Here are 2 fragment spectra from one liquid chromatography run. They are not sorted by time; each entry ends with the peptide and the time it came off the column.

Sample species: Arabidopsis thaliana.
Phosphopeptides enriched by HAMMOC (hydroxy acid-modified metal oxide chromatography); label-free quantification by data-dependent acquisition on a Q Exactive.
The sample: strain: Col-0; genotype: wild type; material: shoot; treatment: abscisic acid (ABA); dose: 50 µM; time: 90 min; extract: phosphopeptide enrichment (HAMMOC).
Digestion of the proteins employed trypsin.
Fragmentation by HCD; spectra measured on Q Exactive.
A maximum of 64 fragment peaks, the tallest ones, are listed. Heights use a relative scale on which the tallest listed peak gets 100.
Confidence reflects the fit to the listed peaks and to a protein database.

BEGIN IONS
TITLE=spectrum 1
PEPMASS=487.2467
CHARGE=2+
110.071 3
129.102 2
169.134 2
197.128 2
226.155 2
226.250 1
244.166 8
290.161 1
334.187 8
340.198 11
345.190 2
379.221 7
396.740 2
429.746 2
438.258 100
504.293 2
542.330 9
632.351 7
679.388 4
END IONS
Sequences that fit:
#1 T(ph)LHGLQPK | firm
Fragment annotation: y2 244.166; y5 542.330; y6 679.388; y6++ 340.198; y7++ 396.740; y1-H2O 129.102; y2-H2O 226.155; b2-H3PO4 197.128; b3-H3PO4 334.187; b5-H3PO4 504.293; b6-H3PO4 632.351; precursor-H3PO4++ 438.258; immonium H 110.071
Retention time: 27.0 min

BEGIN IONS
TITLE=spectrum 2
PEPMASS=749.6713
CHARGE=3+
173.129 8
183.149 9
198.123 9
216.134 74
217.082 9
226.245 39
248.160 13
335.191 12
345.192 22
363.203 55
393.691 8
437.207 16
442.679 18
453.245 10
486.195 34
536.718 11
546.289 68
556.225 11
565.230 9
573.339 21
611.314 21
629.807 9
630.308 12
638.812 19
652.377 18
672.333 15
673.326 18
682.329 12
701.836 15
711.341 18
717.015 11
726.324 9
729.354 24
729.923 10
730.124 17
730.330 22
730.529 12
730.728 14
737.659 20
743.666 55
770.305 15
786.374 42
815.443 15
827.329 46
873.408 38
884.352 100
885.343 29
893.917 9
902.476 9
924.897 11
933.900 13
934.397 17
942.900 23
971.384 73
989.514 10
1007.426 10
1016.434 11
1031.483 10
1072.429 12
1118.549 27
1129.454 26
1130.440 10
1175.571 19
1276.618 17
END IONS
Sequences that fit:
#1 SKFPLNQSSEGTSGGGS(ph)PNSTK | firm
Fragment annotation: y2 248.160; y3 335.191; y5 546.289; y7 770.305; y8 827.329; y9 884.352; y9++ 442.679; y10 971.384; y10++ 486.195; y11 1072.429; y11++ 536.718; y12 1129.454; y12++ 565.230; y19++ 942.900; y20++ 1016.434; b2 216.134; b3 363.203; b5 573.339; b7 815.443; b8 902.476; b9 989.514; b10 1118.549; b11 1175.571; b12 1276.618; b12++ 638.812; b13++ 682.329; y7-H3PO4 672.333; y8-H3PO4 729.354; y9-H3PO4 786.374; y9-H3PO4++ 393.691; y10-H3PO4 873.408; y10-H3PO4++ 437.207; y12-H3PO4 1031.483; y12-H2O++ 556.225; y19-H3PO4++ 893.917; y19-H2O++ 933.900; y19-NH3++ 934.397; y20-H2O++ 1007.426; b2-H2O 198.123; b3-H2O 345.192; b12-H2O++ 629.807; b13-H2O++ 673.326; b14-H2O++ 701.836; precursor-H3PO4+++ 717.015; precursor-H2O+++ 743.666; int SE 217.082; int PLNQ 453.245; b12-H2O++ M+1 630.308
Retention time: 36.2 min